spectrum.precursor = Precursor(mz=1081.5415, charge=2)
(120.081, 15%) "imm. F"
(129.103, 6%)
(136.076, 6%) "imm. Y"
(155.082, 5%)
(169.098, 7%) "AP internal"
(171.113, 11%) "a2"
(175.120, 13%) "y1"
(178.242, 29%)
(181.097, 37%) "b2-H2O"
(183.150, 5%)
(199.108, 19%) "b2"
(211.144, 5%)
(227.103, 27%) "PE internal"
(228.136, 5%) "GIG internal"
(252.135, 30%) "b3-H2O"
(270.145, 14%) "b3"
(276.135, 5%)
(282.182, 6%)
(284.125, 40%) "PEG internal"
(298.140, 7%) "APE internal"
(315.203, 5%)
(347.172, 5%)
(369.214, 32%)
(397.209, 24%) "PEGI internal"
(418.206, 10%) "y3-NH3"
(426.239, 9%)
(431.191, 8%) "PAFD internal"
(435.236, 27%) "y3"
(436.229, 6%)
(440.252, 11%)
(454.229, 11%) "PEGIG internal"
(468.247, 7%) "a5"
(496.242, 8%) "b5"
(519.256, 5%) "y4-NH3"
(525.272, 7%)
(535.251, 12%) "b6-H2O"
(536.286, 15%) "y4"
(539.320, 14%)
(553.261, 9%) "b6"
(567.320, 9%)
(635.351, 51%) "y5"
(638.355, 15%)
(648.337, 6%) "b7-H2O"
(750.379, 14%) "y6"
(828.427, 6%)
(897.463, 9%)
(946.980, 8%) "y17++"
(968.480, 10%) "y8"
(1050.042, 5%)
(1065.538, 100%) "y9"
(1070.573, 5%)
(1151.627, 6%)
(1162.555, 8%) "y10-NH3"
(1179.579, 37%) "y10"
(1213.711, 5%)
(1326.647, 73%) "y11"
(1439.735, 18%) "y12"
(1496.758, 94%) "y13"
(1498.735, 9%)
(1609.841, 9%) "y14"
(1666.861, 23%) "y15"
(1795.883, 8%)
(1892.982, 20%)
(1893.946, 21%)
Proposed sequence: PTAPEGIGIFNPAFDVTPYR
Posterior probability: 90%
Modified residues: none | Formula: C101H148N24O29 | Error: -7.4 ppm | Explained intensity: 75% | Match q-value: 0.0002 | Observed mass: 2161.068 Da

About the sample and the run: The sample was taken from Moorella thermoacetica ATCC 39073. Proteomics of the Moorella thermoacetica-CdS photosynthetic biohybrid system, aiming to clarify electron transport, CO2 fixation and energy production. Recorded for this sample: strain: ATCC 39073. Protein cleavage by trypsin. These are HCD spectra acquired on Orbitrap Fusion Lumos.